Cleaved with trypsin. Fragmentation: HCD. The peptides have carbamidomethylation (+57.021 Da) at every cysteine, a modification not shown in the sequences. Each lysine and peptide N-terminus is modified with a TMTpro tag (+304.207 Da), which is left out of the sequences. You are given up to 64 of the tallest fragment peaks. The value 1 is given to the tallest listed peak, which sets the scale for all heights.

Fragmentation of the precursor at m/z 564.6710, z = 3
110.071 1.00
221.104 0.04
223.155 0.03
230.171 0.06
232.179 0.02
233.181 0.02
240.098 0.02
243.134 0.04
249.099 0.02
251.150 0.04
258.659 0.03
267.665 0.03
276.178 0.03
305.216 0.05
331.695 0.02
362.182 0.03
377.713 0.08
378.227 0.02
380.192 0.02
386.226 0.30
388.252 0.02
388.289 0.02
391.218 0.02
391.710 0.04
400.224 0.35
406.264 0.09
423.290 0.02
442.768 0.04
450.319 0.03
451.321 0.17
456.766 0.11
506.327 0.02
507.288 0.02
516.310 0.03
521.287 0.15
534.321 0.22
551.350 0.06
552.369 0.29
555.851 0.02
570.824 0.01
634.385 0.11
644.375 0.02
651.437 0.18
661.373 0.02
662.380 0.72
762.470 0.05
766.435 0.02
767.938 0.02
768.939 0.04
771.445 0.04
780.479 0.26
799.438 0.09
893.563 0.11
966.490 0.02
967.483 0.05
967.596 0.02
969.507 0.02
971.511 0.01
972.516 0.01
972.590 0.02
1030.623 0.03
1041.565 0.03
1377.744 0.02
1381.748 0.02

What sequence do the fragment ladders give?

With a charge of 3+, the precursor at m/z 564.6710 amounts to 1690.991 Da as a neutral molecule.

y-ion series, C-terminus onward, starting at 19.018 (water plus a proton):
y1 451.321: +432.303 = K(+304.21)
y2 552.369: +101.048 = T
y3 651.437: +99.068 = V
y4 780.479: +129.042 = E
y5 893.563: +113.084 = L/I
y6 1030.623: +137.060 = H
Delta (MH+ - last y): 661.38 = a gap, left open

b series (read from the N-terminus; start 1.007, a proton):
b1 406.264: +405.257 = T with the terminal +304.21
b2 534.321: +128.057 = Q
b3 662.380: +128.059 = Q
b4 799.438: +137.058 = H
b6 1041.565: +242.127 = a gap (could be E + L/I, in either order)
From the final b ion to the whole peptide (MH+ minus water): 632.42 = a gap, left open

We match the spectrum to TQQHLEVTK, calculated mass 1690.986 Da. The steps do not tell L from I, so the letters chosen there are not shown by the ladders.

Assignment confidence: 0.99
Annotation: 110.071 -> imm(H), 223.155 -> internal-HL-CO, 243.134 -> internal-LE, 251.150 -> internal-HL, 305.216 -> tag ion, 362.182 -> internal-HLE-H2O, 380.192 -> internal-HLE, 391.218 -> b4-H2O++, 391.710 -> b4-NH3++, 400.224 -> b4++, 406.264 -> b1+, 451.321 -> y1+, 456.766 -> b5++, 506.327 -> a2+, 516.310 -> b2-H2O+, 521.287 -> b6++, 534.321 -> b2+, 552.369 -> y2+, 570.824 -> b7++, 634.385 -> a3+, 644.375 -> b3-H2O+, 651.437 -> y3+, 662.380 -> b3+, 762.470 -> y4-H2O+, 771.445 -> a4+, 780.479 -> y4+, 799.438 -> b4+, 893.563 -> y5+, 1030.623 -> y6+, 1041.565 -> b6+